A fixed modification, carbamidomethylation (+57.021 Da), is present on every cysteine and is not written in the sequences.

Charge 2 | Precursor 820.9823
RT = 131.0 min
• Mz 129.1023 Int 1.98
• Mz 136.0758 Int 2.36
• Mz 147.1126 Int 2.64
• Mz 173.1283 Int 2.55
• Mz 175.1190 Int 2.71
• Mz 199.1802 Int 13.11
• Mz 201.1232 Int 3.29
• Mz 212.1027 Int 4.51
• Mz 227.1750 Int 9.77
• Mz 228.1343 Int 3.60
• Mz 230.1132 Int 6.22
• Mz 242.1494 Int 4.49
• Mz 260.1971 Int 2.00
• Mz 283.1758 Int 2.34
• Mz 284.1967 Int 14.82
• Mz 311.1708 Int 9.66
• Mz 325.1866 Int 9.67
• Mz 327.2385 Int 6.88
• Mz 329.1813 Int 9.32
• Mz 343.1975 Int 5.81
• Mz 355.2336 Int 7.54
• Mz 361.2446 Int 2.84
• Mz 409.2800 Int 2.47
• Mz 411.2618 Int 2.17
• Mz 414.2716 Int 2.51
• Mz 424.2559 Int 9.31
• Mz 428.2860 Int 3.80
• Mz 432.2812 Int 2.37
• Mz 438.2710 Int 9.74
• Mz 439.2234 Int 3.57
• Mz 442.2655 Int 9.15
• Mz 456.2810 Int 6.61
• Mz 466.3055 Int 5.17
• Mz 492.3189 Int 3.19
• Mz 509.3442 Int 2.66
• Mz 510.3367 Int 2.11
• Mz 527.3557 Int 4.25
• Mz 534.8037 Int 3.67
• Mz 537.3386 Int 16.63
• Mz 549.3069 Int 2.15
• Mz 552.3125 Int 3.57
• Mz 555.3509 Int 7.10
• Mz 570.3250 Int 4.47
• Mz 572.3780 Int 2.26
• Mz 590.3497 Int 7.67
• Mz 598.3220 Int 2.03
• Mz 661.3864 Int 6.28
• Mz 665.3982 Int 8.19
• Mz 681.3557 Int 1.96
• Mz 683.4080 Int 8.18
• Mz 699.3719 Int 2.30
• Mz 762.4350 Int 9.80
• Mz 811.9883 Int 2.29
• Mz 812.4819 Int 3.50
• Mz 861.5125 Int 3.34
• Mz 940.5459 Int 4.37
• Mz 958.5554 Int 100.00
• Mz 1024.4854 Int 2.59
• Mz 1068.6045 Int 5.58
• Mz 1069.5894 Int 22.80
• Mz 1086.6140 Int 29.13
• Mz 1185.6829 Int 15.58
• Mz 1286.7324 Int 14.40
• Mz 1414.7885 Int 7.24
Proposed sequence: LLGATVQPVTAGTATLK
Confidence: confident, 99%
Molecular formula: C73H129N19O23 | Calculated mass: 1639.9509 Da | Stretches of unproven order: P8-V9, G12-T13
Peak identities:
ion	m/z
y1-18	129.10
y1	147.11
internal TV-28	173.13
a2	199.18
internal TV	201.12
internal GAT-18	212.10
b2	227.18
internal VQ	228.13
internal GAT	230.11
internal LGA	242.15
y2	260.20
b3	284.20
internal TVQ-18	311.17
internal VQP	325.19
a4	327.24
internal TVQ	329.18
internal LGAT	343.20
b4	355.23
y3	361.24
y4-18	414.27
internal VQPV	424.26
a5	428.29
y4	432.28
b5-18	438.27
b5	456.28
a6	527.36
y11-18^2+	534.80
b6-18	537.34
b6	555.35
y6	590.35
y7	661.39
b7-18	665.40
b7	683.41
y8	762.44
y10-18	940.55
y10	958.56
y11-18	1068.60
y11-17	1069.59
y11	1086.61
y12	1185.68
y13	1286.73
y15	1414.79

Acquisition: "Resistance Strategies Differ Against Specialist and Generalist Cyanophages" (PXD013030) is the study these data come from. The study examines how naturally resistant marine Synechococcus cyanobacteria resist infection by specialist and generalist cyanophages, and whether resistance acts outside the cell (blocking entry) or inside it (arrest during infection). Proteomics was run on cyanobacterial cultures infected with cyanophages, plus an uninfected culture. The sample: organism: Synechococcus; treatment: cyanophage infection. Digestion enzyme: trypsin. Mass spectrometer: Q Exactive. Fragmentation method: HCD.